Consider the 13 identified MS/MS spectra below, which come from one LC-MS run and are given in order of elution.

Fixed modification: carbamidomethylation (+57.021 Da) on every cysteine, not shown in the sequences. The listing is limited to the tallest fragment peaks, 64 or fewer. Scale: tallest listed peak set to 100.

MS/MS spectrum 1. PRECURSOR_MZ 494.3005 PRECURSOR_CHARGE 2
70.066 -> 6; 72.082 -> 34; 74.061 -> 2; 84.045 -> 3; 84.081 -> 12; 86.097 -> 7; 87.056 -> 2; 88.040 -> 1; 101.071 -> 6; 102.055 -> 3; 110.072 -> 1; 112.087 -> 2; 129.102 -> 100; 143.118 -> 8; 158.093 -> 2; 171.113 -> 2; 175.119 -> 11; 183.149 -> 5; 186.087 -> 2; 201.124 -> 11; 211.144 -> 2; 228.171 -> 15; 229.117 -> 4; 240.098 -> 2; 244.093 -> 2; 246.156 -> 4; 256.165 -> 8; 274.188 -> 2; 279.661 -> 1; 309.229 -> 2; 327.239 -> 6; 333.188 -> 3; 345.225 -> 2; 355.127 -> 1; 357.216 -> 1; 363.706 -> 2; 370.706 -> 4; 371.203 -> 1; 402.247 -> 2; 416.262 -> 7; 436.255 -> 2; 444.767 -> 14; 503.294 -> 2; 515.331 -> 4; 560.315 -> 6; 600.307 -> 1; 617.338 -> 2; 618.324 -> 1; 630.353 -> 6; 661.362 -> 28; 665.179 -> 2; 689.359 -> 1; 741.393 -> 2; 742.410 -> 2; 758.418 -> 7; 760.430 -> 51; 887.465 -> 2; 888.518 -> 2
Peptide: VKVTNLSAR
ID confidence: high, 99%
Matched peaks: 175.119 y1; 246.156 y2; 333.188 y3; 560.315 y5; 661.362 y6; 760.430 y7; 888.518 y8; 444.767 y8²⁺; 228.171 b2; 327.239 b3; 158.093 y1-NH3; 436.255 y8-NH3²⁺; 211.144 b2-NH3; 309.229 b3-H2O; 201.124 internal-VT; 72.082 imm V; 74.061 imm T; 84.081 imm K-NH3; 86.097 imm L/I; 87.056 imm N; 112.087 imm R-NH3
Another precursor seems to contribute: VEQDVAVAR, charge 2, m/z 493.77; its peaks: 229.117 b2; 345.225 y3; 416.262 y4; 515.331 y5; 630.353 y6; 758.418 y7

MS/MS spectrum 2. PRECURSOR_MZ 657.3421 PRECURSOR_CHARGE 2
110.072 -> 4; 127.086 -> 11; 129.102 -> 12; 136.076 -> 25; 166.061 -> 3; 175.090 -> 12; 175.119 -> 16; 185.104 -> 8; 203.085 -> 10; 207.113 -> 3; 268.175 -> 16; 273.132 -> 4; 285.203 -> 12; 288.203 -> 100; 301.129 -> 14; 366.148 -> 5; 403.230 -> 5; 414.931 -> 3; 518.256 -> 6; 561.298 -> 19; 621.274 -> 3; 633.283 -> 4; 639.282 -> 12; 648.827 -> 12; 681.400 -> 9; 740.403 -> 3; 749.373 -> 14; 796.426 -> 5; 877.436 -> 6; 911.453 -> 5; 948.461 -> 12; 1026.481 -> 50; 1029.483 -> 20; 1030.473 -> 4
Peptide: KRPALDDDDLR
ID confidence: high, 99%
Matched peaks: 175.119 y1; 288.203 y2; 403.230 y3; 518.256 y4; 633.283 y5; 1029.483 y9; 285.203 b2; 681.400 b6; 796.426 b7; 911.453 b8; 1026.481 b9; 366.148 y6-NH3²⁺; 268.175 b2-NH3; 648.827 precursor-NH3²⁺

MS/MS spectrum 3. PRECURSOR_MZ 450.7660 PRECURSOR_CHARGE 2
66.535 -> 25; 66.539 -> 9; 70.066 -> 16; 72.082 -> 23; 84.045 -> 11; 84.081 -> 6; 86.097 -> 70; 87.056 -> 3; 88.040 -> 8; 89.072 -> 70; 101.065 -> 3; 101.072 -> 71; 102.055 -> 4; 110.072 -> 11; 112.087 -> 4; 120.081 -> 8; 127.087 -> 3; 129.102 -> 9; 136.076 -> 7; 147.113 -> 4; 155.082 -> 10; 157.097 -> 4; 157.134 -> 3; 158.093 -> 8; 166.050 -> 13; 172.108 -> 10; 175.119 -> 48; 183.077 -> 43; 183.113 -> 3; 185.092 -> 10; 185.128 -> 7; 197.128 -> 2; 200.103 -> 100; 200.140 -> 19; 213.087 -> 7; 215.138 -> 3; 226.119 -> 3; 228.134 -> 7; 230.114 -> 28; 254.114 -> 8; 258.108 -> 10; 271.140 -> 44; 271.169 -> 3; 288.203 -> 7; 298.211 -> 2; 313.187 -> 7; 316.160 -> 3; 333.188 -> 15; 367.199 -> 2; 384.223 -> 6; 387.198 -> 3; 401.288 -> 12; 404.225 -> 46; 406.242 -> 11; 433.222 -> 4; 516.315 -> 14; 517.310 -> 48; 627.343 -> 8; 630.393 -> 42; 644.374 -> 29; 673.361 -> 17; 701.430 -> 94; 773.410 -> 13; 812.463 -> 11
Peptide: AQALIAGTR
ID confidence: high, 99%
Matched peaks: 175.119 y1; 333.188 y3; 404.225 y4; 517.310 y5; 630.393 y6; 701.430 y7; 200.103 b2; 271.140 b3; 384.223 b4; 158.093 y1-NH3; 316.160 y3-NH3; 387.198 y4-NH3; 812.463 y8-NH3; 406.242 y8-H2O²⁺; 183.077 b2-NH3; 254.114 b3-NH3; 367.199 b4-NH3; 172.108 a2; 157.134 internal-AL-CO; 185.128 internal-AL; 230.114 internal-AGT; 298.211 internal-ALI; 313.187 internal-QAL; 84.045 imm Q-NH3; 86.097 imm L/I; 101.072 imm Q; 112.087 imm R-NH3

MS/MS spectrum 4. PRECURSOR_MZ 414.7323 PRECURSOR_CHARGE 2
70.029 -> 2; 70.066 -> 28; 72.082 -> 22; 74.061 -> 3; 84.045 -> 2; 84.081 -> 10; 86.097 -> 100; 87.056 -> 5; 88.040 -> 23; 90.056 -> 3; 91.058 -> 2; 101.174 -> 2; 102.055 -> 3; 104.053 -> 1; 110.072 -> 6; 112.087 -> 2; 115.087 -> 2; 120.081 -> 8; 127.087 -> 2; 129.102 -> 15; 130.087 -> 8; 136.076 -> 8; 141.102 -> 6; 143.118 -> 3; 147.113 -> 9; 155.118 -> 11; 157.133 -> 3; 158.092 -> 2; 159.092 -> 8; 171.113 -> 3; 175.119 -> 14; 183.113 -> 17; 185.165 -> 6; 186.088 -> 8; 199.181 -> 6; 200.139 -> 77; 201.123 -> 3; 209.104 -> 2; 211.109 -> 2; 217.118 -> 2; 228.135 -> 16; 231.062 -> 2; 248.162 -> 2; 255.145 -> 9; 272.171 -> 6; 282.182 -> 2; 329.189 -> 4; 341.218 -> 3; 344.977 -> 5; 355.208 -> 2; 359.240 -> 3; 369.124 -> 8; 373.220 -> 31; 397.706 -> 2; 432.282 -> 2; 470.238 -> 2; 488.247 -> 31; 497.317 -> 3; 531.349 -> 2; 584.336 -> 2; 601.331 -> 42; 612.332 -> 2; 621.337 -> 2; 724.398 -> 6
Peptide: NLIDTPR
ID confidence: high, 99%
Matched peaks: 175.119 y1; 272.171 y2; 373.220 y3; 488.247 y4; 601.331 y5; 228.135 b2; 341.218 b3; 158.092 y1-NH3; 255.145 y2-NH3; 355.208 y3-H2O; 470.238 y4-H2O; 211.109 b2-NH3; 87.056 a1; 200.139 a2; 70.066 imm P; 74.061 imm T; 86.097 imm L/I; 88.040 imm D; 112.087 imm R-NH3

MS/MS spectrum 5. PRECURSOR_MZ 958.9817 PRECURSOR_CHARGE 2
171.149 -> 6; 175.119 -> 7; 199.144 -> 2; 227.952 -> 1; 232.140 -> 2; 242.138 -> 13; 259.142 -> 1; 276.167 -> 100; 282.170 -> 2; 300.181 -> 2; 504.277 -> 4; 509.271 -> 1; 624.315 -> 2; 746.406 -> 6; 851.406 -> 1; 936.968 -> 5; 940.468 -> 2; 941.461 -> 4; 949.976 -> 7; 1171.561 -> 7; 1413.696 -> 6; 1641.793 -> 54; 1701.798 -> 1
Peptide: VVSTGPETERDLELDTR
ID confidence: fairly high, 90%
Matched peaks: 175.119 y1; 276.167 y2; 504.277 y4; 746.406 y6; 509.271 y8²⁺; 624.315 y10²⁺; 199.144 b2; 1171.561 b11; 1413.696 b13; 1641.793 b15; 259.142 y2-NH3; 1701.798 y15-NH3; 851.406 y15-NH3²⁺; 171.149 a2; 949.976 precursor-H2O²⁺

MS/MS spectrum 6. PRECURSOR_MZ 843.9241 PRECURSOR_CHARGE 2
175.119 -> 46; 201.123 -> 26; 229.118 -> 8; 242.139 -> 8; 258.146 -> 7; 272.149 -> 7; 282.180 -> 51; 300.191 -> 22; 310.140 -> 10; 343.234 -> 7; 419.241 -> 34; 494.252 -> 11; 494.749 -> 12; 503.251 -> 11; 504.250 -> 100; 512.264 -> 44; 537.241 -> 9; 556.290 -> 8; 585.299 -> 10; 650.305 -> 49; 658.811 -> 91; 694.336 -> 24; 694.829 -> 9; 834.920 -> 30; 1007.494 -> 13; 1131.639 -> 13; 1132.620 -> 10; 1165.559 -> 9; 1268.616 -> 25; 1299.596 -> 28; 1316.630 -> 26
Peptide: LSVAPPDSESREPFR
ID confidence: fairly high, 90%
Matched peaks: 175.119 y1; 419.241 y3; 1007.494 y8; 504.250 y8²⁺; 1316.630 y11; 658.811 y11²⁺; 694.336 y12²⁺; 201.123 b2; 300.191 b3; 1268.616 b12; 1299.596 y11-NH3; 650.305 y11-NH3²⁺; 282.180 b3-H2O; 834.920 precursor-H2O²⁺; 258.146 internal-SVA; 310.140 internal-PPD

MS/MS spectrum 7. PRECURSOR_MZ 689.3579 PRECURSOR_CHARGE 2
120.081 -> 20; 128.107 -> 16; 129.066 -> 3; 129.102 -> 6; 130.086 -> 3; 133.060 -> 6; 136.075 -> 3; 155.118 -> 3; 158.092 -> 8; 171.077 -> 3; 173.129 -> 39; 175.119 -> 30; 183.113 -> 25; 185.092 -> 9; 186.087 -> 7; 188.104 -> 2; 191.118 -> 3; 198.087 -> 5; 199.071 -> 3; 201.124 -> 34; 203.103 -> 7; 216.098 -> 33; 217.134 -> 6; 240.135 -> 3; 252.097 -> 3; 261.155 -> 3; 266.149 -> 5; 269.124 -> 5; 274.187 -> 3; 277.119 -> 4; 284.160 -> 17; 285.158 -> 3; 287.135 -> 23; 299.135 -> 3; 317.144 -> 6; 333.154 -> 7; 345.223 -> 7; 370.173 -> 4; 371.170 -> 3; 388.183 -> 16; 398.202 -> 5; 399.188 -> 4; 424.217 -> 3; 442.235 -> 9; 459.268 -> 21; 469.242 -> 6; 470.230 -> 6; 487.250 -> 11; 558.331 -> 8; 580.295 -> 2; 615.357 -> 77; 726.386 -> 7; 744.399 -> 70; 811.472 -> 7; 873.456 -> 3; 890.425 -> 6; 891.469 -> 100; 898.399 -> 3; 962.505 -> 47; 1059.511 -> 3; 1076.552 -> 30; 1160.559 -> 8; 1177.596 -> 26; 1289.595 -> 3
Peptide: VTTNAFEGVNAVR
ID confidence: high, 99%
Matched peaks: 175.119 y1; 274.187 y2; 345.223 y3; 459.268 y4; 558.331 y5; 615.357 y6; 744.399 y7; 891.469 y8; 962.505 y9; 1076.552 y10; 1177.596 y11; 201.124 b2; 487.250 b5; 158.092 y1-NH3; 726.386 y7-H2O; 873.456 y8-H2O; 1059.511 y10-NH3; 1160.559 y11-NH3; 580.295 y11-H2O²⁺; 183.113 b2-H2O; 284.160 b3-H2O; 398.202 b4-H2O; 399.188 b4-NH3; 469.242 b5-H2O; 173.129 a2; 185.092 internal-TT-H2O; 186.087 internal-NA; 188.104 internal-TN-CO; 198.087 internal-TN-H2O; 203.103 internal-TT; 216.098 internal-TN; 269.124 internal-TNA-H2O; 277.119 internal-FE; 285.158 internal-VNA; 287.135 internal-TNA; 299.135 internal-TTN-H2O; 317.144 internal-TTN; 333.154 internal-NAF; 388.183 internal-TTNA; 120.081 imm F

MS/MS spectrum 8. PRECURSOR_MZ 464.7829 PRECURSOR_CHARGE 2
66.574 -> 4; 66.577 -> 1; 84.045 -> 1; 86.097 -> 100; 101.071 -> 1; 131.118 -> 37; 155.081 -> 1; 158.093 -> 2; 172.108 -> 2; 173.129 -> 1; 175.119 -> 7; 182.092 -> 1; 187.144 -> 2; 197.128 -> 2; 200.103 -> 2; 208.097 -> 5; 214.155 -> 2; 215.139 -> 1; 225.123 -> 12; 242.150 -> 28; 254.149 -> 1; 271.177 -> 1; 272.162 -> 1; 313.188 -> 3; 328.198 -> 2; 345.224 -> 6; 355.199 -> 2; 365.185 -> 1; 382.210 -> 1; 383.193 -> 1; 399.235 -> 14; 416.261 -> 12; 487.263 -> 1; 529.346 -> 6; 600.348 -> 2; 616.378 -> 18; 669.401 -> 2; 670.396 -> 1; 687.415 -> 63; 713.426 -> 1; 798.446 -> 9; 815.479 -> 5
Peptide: LQASLAGLR
ID confidence: high, 99%
Matched peaks: 175.119 y1; 345.224 y3; 416.261 y4; 529.346 y5; 616.378 y6; 687.415 y7; 815.479 y8; 242.150 b2; 313.188 b3; 158.093 y1-NH3; 271.177 y2-NH3; 328.198 y3-NH3; 399.235 y4-NH3; 669.401 y7-H2O; 798.446 y8-NH3; 225.123 b2-NH3; 382.210 b4-H2O; 383.193 b4-NH3; 214.155 a2; 172.108 internal-QA-CO; 200.103 internal-QA; 254.149 internal-ASL-H2O; 272.162 internal-ASL; 84.045 imm Q-NH3; 86.097 imm L/I; 101.071 imm Q

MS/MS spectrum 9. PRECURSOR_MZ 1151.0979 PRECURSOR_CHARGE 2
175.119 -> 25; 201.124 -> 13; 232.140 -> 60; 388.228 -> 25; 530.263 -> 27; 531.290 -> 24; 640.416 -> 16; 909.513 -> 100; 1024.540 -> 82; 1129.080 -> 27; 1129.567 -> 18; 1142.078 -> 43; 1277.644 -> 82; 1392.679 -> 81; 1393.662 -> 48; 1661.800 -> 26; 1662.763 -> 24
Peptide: LVATVRPGDDAGTFAAVELGEGR
ID confidence: fairly high, 90%
Matched peaks: 175.119 y1; 232.140 y2; 531.290 y5; 1277.644 y13; 1392.679 y14; 1661.800 y17; 640.416 b6; 909.513 b9; 1024.540 b10; 1142.078 precursor-H2O²⁺; 201.124 internal-TV

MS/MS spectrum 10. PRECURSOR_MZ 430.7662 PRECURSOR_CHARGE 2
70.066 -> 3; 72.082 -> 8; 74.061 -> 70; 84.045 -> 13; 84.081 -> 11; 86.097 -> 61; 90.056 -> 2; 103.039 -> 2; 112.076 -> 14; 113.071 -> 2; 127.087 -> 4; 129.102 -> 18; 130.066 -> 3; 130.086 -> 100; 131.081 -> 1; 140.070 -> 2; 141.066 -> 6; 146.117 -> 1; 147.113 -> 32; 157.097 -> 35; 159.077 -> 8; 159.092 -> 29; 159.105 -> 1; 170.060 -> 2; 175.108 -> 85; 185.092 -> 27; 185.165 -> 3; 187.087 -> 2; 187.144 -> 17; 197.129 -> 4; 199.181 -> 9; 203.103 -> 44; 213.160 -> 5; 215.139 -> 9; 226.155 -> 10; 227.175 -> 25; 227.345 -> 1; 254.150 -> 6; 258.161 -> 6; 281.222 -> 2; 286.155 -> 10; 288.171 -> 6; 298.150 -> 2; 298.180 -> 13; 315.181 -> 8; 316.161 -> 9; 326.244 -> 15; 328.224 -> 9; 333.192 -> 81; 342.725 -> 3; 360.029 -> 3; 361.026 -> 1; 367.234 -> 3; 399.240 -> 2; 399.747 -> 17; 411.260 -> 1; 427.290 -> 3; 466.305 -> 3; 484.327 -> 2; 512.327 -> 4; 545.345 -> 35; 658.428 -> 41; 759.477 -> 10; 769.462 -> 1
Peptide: TTLLVWK
ID confidence: high, 99%
Matched peaks: 147.113 y1; 333.192 y2; 545.345 y4; 658.428 y5; 759.477 y6; 203.103 b2; 129.102 y1-H2O; 130.086 y1-NH3; 315.181 y2-H2O; 185.092 b2-H2O; 411.260 b4-H2O; 74.061 a1; 175.108 a2; 185.165 internal-LV-CO; 187.144 internal-TL-CO; 197.129 internal-TL-H2O; 199.181 internal-LL-CO; 213.160 internal-LV; 215.139 internal-TL; 227.175 internal-LL; 258.161 internal-VW-CO; 286.155 internal-VW; 326.244 internal-LLV; 328.224 internal-TLL; 399.240 internal-LVW; 427.290 internal-TLLV; 72.082 imm V; 84.081 imm K-NH3; 86.097 imm L/I; 159.092 imm W

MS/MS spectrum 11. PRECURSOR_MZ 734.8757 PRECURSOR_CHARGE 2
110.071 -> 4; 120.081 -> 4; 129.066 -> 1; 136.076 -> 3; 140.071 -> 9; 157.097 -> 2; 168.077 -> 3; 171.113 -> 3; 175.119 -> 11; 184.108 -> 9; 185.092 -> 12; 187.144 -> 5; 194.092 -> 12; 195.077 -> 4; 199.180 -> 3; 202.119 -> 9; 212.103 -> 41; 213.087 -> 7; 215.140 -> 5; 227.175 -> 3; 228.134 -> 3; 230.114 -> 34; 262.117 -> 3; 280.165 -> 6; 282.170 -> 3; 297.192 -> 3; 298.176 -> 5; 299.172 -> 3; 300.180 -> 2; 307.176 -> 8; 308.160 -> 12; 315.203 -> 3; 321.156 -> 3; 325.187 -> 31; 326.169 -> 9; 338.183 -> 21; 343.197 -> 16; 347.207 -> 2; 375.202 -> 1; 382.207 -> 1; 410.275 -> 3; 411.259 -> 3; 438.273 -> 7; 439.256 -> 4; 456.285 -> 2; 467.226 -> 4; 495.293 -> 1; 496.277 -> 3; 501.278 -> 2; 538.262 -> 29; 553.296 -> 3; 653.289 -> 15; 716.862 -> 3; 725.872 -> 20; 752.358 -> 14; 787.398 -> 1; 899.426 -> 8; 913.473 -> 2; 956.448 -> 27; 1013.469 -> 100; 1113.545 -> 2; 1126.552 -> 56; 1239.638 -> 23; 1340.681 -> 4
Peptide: QTILGGFVDAEYR
ID confidence: high, 99%
Matched peaks: 175.119 y1; 338.183 y2; 467.226 y3; 538.262 y4; 653.289 y5; 752.358 y6; 899.426 y7; 956.448 y8; 1013.469 y9; 1126.552 y10; 1239.638 y11; 1340.681 y12; 230.114 b2; 343.197 b3; 456.285 b4; 321.156 y2-NH3; 212.103 b2-H2O; 213.087 b2-NH3; 325.187 b3-H2O; 326.169 b3-NH3; 438.273 b4-H2O; 439.256 b4-NH3; 495.293 b5-H2O; 496.277 b5-NH3; 553.296 b6-NH3; 913.473 b9-H2O; 202.119 a2; 315.203 a3; 725.872 precursor-H2O²⁺; 171.113 internal-LG; 187.144 internal-TI-CO; 199.180 internal-IL-CO; 215.140 internal-TI; 227.175 internal-IL; 228.134 internal-LGG; 262.117 internal-GGF; 375.202 internal-LGGF; 120.081 imm F; 136.076 imm Y

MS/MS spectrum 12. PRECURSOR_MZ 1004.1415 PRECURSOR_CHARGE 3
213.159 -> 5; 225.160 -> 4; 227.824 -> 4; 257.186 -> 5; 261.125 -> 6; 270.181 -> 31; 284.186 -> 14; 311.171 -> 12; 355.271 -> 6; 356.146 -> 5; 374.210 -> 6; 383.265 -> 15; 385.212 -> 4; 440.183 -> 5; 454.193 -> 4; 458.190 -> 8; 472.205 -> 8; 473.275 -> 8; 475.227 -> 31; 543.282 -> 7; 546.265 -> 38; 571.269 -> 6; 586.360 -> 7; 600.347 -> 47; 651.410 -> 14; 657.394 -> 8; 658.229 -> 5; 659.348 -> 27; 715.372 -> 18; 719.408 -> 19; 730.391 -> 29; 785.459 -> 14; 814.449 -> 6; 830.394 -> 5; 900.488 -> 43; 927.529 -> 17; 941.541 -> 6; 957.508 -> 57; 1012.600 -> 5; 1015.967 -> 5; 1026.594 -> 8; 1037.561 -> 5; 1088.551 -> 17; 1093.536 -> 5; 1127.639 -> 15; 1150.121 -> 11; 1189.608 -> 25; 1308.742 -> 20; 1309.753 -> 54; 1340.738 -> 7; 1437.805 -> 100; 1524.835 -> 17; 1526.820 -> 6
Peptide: VPYLLAGADPDNTDDTYTMGGLALAGQDR
ID confidence: fairly high, 90%
Matched peaks: 475.227 y4; 546.265 y5; 659.348 y6; 730.391 y7; 957.508 y10; 1088.551 y11; 1189.608 y12; 473.275 b4; 586.360 b5; 657.394 b6; 785.459 b8; 900.488 b9; 374.210 internal-PYL; 658.229 internal-PDNTDD
Another precursor seems to contribute: GVDGELPGGVTVLVDPLQSR, charge 2, m/z 1004.54; its peaks: 458.190 b5; 571.269 b6; 600.347 y5; 715.372 y6; 927.529 y8; 1026.594 y9; 1127.639 y10; 1437.805 y14

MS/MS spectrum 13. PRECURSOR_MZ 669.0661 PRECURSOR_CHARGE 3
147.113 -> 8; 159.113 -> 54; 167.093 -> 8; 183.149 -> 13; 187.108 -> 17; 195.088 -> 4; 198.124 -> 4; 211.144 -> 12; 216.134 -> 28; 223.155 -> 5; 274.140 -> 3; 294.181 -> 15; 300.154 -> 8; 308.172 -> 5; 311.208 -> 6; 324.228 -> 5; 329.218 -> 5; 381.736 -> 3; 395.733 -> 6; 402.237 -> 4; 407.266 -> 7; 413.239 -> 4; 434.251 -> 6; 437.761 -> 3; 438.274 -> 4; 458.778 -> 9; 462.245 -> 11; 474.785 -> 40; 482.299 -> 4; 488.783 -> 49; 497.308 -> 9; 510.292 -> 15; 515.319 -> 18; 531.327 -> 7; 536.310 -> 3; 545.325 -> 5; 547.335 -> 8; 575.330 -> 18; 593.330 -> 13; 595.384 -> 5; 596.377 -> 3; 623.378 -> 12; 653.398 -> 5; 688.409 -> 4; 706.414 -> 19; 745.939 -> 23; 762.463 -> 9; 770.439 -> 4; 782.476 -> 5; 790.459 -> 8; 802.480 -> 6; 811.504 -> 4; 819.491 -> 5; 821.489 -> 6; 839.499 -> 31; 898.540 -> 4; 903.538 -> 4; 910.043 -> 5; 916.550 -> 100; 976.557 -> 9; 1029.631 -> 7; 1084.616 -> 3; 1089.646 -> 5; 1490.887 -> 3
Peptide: SVSKLPGLGHIPIIGELFK
ID confidence: high, 99%
Matched peaks: 147.113 y1; 294.181 y2; 407.266 y3; 536.310 y4; 593.330 y5; 706.414 y6; 819.491 y7; 916.550 y8; 458.778 y8²⁺; 1029.631 y9; 745.939 y14²⁺; 802.480 y15²⁺; 910.043 y17²⁺; 187.108 b2; 274.140 b3; 402.237 b4; 515.319 b5; 782.476 b8; 839.499 b9; 976.557 b10; 488.783 b10²⁺; 1089.646 b11; 545.325 b11²⁺; 688.409 y6-H2O; 898.540 y8-H2O; 497.308 b5-H2O; 821.489 b9-H2O; 159.113 a2; 811.504 a9; 167.093 internal-GH-CO; 183.149 internal-LP-CO; 195.088 internal-GH; 198.124 internal-SK-H2O; 211.144 internal-LP; 216.134 internal-SK; 300.154 internal-IGE; 308.172 internal-LGH; 311.208 internal-SKL-H2O; 324.228 internal-IPI; 329.218 internal-SKL; 413.239 internal-IIGE; 462.245 internal-PGLGH; 510.292 internal-PIIGE; 575.330 internal-PGLGHI; 623.378 internal-PIIGEL

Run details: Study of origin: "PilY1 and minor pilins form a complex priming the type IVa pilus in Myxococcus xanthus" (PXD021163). The analysed material came from Myxococcus xanthus DK 1622. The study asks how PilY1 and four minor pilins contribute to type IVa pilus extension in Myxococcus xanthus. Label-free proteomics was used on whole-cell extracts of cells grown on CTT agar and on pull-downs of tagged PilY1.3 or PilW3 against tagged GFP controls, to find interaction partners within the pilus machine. Sample conditions: strain: DK1622 derivative. Proteins were cut into peptides with trypsin. These spectra were measured on Q Exactive.